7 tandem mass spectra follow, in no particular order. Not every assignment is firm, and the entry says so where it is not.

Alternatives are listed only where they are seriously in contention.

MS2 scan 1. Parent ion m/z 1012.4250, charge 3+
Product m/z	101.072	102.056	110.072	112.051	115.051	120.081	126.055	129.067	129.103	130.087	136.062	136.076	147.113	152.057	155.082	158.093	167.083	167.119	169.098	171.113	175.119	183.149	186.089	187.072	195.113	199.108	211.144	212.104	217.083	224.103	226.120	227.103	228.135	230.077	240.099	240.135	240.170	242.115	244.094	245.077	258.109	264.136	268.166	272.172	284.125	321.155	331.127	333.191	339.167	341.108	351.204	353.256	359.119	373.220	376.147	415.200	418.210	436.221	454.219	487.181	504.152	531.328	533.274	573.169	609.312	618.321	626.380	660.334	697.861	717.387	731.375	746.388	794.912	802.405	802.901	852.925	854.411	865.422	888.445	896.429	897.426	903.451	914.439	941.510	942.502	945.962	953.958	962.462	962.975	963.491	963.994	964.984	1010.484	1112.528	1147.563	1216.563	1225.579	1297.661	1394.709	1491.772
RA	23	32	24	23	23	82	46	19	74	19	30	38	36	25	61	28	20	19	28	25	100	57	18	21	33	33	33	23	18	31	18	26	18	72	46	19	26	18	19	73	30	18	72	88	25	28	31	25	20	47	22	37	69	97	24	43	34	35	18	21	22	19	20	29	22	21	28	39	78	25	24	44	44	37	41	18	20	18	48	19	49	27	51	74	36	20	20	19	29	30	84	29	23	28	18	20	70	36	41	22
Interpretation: GGDEQPEGFEDATPTTSGPSSGHS[Phospho]PTRPR with an M+1 precursor - 0.45; alternatively GGDEQPEGFEDATPTTSGPSS[Phospho]GHSPTRPR with an M+1 precursor - 0.10; alternatively GGDEQPEGFEDATPTTSGPS[Phospho]SGHSPTRPR with an M+1 precursor - 0.10; alternatively GGDEQPEGFEDATPTTS[Phospho]GPSSGHSPTRPR with an M+1 precursor - 0.05
The doubt is over which residue is modified.
Identified fragments (best match):
101.072  imm Q
102.056  imm E
110.072  imm H
115.051  b_2+
120.081  imm F
158.093  y_1-NH3+
175.119  y_1+
224.103  internal-SGP-H2O
230.077  b_3+
242.115  internal-SGP
272.172  y_2+
284.125  internal-PEG
331.127  a_4+
341.108  b_4-H2O+
359.119  b_4+
487.181  b_5+
609.312  y_12-H3PO4++
626.380  y_5+
802.405  y_16-H3PO4++
802.901  y_16-H3PO4++ M+1
852.925  y_17-H3PO4++
888.445  y_18-H3PO4++
945.962  y_19-H3PO4++
1010.484  y_20-H3PO4++
1112.528  y_22-H3PO4++
1225.579  y_24-H3PO4++

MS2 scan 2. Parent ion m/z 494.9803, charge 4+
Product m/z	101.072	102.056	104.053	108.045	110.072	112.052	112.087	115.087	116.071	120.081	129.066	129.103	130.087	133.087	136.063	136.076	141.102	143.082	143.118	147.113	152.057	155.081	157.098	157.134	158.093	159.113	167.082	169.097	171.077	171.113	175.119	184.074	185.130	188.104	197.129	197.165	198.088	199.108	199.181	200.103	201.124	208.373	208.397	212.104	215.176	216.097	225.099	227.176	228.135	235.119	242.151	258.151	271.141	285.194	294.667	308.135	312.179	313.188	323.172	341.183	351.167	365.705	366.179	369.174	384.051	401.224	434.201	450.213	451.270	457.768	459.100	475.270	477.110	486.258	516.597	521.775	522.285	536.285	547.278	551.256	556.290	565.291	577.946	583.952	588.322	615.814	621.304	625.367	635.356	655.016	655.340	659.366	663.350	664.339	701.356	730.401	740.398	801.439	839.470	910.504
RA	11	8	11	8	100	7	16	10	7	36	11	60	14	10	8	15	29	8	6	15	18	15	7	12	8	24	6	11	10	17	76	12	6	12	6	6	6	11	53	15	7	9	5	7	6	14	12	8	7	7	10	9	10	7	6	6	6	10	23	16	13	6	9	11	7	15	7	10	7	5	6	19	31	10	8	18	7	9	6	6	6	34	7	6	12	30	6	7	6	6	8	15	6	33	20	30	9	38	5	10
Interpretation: KDSHT[Phospho]PTSANRPGLGSDR with an M+1 precursor - 0.50; alternatively KDS[Phospho]HTPTSANRPGLGSDR with an M+1 precursor - 0.50
The doubt is over which residue is modified.
Identified fragments (best match):
110.072  imm H
112.087  imm R-NH3
158.093  y_1-NH3+
175.119  y_1+
228.135  internal-GLG
434.201  y_4+
450.213  b_4-H2O+
486.258  y_9++
521.775  y_10++
547.278  y_5+
551.256  b_5-H3PO4+
556.290  y_11-H2O++
565.291  y_11++
615.814  y_12++
655.340  y_13-H2O++
664.339  y_13++
701.356  y_7+

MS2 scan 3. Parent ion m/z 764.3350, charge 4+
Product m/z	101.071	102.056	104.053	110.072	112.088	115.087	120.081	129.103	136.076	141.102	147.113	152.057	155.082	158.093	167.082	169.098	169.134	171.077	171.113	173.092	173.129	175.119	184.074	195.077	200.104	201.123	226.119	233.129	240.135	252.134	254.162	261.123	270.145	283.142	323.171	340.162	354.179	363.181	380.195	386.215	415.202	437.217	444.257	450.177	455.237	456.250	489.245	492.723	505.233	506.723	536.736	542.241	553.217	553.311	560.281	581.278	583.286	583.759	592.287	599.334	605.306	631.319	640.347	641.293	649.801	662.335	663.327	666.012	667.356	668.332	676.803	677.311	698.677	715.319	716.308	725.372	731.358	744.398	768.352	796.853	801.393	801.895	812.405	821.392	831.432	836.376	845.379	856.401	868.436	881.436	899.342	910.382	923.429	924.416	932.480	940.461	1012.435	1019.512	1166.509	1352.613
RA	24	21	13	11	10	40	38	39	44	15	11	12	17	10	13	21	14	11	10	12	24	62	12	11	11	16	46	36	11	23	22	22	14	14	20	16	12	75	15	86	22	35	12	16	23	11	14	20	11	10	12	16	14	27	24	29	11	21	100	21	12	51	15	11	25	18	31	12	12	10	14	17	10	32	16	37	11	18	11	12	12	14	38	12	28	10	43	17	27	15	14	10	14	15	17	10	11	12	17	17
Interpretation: GGSGRPSPPNGYS[Phospho]APYMN[Deamidated]GGGRPSPPDGMR - 0.60
Identified fragments:
104.053  imm M
112.088  imm R-NH3
136.076  imm Y
158.093  y_1-NH3+
175.119  y_1+
184.074  b_3-H2O+
340.162  b_8-NH3++
363.181  y_3+
415.202  b_5+
581.278  b_7-H2O+
583.286  y_12-H2O++
592.287  y_12++
641.293  y_13-NH3++
649.801  y_13++
715.319  y_14++
796.853  y_15++
836.376  y_16-H2O++
845.379  y_16++
856.401  y_8+

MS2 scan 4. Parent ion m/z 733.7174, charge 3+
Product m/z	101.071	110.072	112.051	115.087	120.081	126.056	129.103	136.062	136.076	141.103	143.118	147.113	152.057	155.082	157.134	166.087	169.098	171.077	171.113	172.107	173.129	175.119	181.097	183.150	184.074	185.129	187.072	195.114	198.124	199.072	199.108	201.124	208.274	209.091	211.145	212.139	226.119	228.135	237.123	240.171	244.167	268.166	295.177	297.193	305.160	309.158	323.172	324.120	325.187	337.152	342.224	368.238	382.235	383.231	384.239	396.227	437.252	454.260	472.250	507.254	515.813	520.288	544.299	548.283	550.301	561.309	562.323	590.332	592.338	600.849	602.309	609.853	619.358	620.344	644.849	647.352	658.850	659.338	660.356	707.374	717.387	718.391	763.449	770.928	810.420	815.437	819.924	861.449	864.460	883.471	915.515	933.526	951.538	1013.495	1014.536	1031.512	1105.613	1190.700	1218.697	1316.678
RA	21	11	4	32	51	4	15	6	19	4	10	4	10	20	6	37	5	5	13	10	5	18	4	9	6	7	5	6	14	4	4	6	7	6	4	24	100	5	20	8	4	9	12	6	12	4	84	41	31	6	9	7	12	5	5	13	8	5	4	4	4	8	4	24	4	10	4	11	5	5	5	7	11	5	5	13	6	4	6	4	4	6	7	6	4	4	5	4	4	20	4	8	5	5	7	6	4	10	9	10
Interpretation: GRKPS[Phospho]ALASTPGLPPQPQVAF - 0.60; alternatively GRKPSALAST[Phospho]PGLPPQPQVAF - 0.20; alternatively GRKPSALAS[Phospho]TPGLPPQPQVAF - 0.10
The doubt is over which residue is modified.
Identified fragments (best match):
101.071  imm Q
120.081  imm F
166.087  y_1+
237.123  y_2+
268.166  internal-PGL
323.172  internal-PPQ
325.187  internal-PQV
342.224  b_3+
382.235  b_8-H3PO4++
396.227  internal-PQVA
548.283  internal-PPQPQ
550.301  internal-PQPQV
561.309  y_5+
590.332  internal-PGLPPQ
602.309  b_12++
609.853  b_13-H3PO4++
647.352  internal-PPQPQV
658.850  b_13++
707.374  b_14++
763.449  b_8-H3PO4+
770.928  b_16-H3PO4++
819.924  b_16++
861.449  b_8+
883.471  y_8+
951.538  b_10-H3PO4+
1031.512  b_10-H2O+
1105.613  b_12-H3PO4+
1218.697  b_13-H3PO4+
1316.678  b_13+

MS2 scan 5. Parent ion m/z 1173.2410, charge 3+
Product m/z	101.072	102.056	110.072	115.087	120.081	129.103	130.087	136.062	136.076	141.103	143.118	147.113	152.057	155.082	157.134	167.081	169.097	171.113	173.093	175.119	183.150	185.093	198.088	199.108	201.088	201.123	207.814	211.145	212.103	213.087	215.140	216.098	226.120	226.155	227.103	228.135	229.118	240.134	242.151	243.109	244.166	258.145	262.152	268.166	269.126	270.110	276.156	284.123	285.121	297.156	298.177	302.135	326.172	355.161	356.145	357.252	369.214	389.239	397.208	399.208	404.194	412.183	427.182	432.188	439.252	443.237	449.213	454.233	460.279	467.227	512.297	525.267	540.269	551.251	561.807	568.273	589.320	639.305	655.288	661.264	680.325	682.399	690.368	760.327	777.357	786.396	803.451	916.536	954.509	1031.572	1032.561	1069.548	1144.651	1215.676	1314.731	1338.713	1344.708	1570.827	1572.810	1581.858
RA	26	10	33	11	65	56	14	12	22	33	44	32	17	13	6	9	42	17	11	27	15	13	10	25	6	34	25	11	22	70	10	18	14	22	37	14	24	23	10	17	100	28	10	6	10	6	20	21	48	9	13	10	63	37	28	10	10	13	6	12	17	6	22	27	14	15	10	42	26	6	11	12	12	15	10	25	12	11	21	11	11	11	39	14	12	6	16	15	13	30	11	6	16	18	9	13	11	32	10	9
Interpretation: TNSFPNGPT[Phospho]PEQPIDIFPAVTHFTDAITALPK with an M+1 precursor - 0.25; alternatively TNS[Phospho]FPNGPTPEQPIDIFPAVTHFTDAITALPK with an M+1 precursor - 0.10; alternatively TNSFPNGPTPEQPIDIFPAVTHFT[Phospho]DAITALPK with an M+1 precursor - 0.05; alternatively TNSFPNGPTPEQPIDIFPAVT[Phospho]HFTDAITALPK with an M+1 precursor - 0.05
The doubt is over which residue is modified.
Identified fragments (best match):
101.072  imm Q
102.056  imm E
110.072  imm H
120.081  imm F
129.103  y_1-H2O+
130.087  y_1-NH3+
147.113  y_1+
198.088  b_2-H2O+
216.098  b_2+
226.155  y_2-H2O+
244.166  y_2+
285.121  b_3-H2O+
357.252  y_3+
432.188  b_4-H2O+
1314.731  y_12+
1581.858  y_15+

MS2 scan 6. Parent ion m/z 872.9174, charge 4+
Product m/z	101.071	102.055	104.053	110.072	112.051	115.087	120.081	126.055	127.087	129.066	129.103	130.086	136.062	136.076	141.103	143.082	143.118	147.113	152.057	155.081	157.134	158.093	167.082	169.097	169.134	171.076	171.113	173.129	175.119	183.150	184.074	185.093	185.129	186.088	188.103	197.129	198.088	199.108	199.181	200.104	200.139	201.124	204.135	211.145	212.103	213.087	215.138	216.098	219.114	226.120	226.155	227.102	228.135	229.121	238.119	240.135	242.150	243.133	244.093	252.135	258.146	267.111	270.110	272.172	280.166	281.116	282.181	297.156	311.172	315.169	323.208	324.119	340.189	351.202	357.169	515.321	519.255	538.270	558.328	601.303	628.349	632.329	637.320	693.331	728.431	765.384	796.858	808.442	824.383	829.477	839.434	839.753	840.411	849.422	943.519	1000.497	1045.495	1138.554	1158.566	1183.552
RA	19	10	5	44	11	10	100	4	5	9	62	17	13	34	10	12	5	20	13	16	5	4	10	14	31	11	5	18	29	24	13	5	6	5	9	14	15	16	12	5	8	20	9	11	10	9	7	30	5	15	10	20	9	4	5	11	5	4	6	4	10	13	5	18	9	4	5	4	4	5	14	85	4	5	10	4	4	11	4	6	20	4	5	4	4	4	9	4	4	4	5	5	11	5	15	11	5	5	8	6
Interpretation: KASTGLGLTNIPEPMQASIHDASS[Phospho]PSSTPASTPR with an M+2 precursor - 0.25; alternatively KASTGLGLTNIPEPMQASIHDAS[Phospho]SPSSTPASTPR with an M+2 precursor - 0.15; alternatively KASTGLGLTNIPEPMQAS[Phospho]IHDASSPSSTPASTPR with an M+2 precursor - 0.10; alternatively KASTGLGLTNIPEPMQ[Deamidated]ASIHDAS[Phospho]SPSSTPASTPR with an M+1 precursor - 0.05
Identified fragments (best match):
101.071  imm Q
102.055  imm E
104.053  imm M
110.072  imm H
158.093  y_1-NH3+
175.119  y_1+
200.139  b_2+
272.172  y_2+
558.328  b_6+
628.349  y_6+
728.431  b_8+
829.477  b_9+
840.411  y_17-H3PO4++
943.519  b_10+
1000.497  y_10+

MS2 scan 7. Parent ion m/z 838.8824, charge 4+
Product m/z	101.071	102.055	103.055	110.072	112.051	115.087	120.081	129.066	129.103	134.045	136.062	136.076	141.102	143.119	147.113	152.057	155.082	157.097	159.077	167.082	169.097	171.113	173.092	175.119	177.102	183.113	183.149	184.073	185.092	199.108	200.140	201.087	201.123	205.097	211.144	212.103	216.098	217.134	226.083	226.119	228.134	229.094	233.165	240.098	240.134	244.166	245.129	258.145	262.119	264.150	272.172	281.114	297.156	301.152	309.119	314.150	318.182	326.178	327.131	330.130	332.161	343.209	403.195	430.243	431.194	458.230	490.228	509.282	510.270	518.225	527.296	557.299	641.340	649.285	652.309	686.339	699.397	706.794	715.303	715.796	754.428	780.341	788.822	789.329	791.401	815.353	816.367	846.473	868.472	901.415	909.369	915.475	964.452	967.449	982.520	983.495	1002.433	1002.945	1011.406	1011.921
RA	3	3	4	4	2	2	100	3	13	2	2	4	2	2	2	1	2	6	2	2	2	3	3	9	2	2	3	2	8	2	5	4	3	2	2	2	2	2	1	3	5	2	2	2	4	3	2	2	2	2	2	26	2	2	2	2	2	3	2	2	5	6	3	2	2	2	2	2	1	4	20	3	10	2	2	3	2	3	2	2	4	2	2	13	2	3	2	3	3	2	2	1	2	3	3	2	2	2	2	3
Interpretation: SPFADGTSNGSYDHLALGGNLS[Phospho]QNNLNPSPAR with an M+1 precursor - 0.40; alternatively SPFADGTS[Phospho]NGSYDHLALGGNLSQNNLNPSPAR with an M+1 precursor - 0.15; alternatively SPFADGTSNGSY[Phospho]DHLALGGNLSQNNLNPSPAR with an M+1 precursor - 0.10; alternatively SPFADGTSNGS[Phospho]YDHLALGGNLSQNNLNPSPAR with an M+1 precursor - 0.10
The doubt is over which residue is modified.
Identified fragments (best match):
101.071  imm Q
110.072  imm H
120.081  imm F
136.076  imm Y
141.102  internal-PA-CO
143.119  internal-LG-CO
157.097  a_2+
159.077  internal-GT
167.082  b_2-H2O+
169.097  internal-PA
171.113  internal-LG
175.119  y_1+
185.092  b_2+
200.140  internal-NL-CO
212.103  internal-NP
217.134  internal-PF-CO
228.134  internal-NL
229.094  internal-NN
245.129  internal-PF
264.150  y_5++
314.150  b_3-H2O+
326.178  y_3-NH3+
332.161  b_3+
343.209  y_3+
403.195  b_4+
430.243  y_4+
431.194  internal-PFAD
490.228  a_5+
509.282  y_5-H2O+
510.270  y_5-NH3+
518.225  b_5+
527.296  y_5+
641.340  y_6+
754.428  y_7+
868.472  y_8+
982.520  y_9+

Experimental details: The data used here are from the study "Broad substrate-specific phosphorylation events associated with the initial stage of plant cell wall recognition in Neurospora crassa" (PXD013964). The specimen is from Neurospora crassa. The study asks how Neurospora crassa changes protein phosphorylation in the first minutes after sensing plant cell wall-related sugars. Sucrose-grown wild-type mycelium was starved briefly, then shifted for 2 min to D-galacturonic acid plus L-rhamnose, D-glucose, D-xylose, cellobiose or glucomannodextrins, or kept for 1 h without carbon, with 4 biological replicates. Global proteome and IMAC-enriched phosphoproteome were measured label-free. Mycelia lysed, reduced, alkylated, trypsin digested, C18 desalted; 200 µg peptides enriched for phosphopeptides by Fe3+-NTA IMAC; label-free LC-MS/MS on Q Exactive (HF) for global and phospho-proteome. Enzyme: trypsin.